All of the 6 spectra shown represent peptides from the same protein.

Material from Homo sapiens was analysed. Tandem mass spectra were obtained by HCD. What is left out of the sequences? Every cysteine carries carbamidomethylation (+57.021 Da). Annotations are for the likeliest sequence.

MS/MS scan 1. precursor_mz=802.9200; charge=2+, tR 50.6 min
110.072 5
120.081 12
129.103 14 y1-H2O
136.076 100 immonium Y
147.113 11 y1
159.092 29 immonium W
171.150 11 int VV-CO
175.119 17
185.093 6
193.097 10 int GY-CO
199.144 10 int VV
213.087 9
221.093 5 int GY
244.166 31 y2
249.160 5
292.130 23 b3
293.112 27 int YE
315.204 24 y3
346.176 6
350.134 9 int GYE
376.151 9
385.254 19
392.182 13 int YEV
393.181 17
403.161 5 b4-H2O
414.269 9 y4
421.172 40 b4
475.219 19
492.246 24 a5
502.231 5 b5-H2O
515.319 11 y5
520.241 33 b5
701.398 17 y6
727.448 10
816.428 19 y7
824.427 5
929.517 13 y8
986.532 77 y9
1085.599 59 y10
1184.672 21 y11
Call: AGYEVVGLDWTVAPK
Match probability: 99%

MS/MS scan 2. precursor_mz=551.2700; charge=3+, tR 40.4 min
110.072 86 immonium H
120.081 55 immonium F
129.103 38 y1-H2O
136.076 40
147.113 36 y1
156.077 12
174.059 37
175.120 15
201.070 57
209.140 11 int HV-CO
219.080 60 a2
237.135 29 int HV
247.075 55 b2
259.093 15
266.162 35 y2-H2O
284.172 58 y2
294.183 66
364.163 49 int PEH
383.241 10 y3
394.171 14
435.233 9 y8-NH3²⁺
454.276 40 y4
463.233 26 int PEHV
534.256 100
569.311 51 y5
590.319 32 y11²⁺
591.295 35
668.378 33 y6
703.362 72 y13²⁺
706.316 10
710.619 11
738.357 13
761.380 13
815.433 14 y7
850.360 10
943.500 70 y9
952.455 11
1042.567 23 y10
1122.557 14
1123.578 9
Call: MDPEHVGAFVDAVHK
Match probability: 99%

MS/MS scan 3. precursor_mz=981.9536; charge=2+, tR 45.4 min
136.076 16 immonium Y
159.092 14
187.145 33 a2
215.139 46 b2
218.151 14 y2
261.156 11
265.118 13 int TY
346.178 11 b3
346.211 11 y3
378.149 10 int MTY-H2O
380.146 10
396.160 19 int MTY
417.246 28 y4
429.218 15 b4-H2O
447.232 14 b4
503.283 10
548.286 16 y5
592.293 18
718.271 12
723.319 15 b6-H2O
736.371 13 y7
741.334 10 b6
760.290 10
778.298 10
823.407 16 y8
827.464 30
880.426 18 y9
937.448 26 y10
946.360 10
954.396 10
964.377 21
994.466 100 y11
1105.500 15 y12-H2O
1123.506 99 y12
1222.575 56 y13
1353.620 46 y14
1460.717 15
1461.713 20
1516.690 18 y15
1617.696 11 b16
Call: TLMTYMVEGGGSSTMAQAK
Match probability: 99%

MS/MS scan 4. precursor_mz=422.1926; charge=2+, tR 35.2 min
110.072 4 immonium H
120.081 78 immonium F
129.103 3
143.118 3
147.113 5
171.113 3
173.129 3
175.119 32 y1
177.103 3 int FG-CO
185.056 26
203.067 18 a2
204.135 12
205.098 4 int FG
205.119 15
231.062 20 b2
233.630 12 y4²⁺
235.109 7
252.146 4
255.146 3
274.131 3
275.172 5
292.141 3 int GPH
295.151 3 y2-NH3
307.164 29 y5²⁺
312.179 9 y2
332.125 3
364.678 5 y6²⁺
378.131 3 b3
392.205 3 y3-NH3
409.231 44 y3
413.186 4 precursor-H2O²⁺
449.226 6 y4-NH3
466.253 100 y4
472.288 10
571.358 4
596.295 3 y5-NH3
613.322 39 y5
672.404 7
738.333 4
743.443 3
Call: DDFGPHR
Match probability: 99%

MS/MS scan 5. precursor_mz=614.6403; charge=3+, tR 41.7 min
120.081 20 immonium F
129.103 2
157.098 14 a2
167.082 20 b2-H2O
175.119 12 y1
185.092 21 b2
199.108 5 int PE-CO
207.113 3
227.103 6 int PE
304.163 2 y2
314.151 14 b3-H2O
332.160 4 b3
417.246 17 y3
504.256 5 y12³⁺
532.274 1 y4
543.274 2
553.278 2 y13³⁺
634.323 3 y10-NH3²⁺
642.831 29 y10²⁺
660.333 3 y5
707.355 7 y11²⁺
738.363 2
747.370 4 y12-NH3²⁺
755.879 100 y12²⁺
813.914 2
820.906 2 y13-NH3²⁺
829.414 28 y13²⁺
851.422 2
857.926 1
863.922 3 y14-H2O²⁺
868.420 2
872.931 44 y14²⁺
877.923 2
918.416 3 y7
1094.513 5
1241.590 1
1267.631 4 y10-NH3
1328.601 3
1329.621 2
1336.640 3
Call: PSFPEPLREEQDLER
Match probability: 99%

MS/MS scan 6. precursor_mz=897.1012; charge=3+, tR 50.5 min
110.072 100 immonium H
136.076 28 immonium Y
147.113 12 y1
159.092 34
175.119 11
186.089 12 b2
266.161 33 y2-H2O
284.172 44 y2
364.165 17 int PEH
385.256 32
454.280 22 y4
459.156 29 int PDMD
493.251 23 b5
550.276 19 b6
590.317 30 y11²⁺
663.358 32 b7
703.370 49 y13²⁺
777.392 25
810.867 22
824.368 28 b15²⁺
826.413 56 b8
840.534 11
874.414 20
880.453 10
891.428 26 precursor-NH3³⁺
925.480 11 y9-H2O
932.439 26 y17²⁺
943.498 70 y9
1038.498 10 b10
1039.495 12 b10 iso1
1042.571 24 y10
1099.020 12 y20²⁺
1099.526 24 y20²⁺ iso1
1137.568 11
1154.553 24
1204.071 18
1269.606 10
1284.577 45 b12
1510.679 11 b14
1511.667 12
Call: ANLGHGLYPDMDPEHVGAFVDAVHK
Match probability: 99%

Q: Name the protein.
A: Uroporphyrinogen decarboxylase (UROD, P06132).

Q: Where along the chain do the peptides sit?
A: PSFPEPLREEQDLER (106-120), TLMTYMVEGGGSSTMAQAK (160-178), AGYEVVGLDWTVAPK (275-289), DDFGPHR (326-332), ANLGHGLYPDMDPEHVGAFVDAVHK (335-359), MDPEHVGAFVDAVHK (345-359).

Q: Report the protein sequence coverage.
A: Of 367 residues, they cover 81 (22%).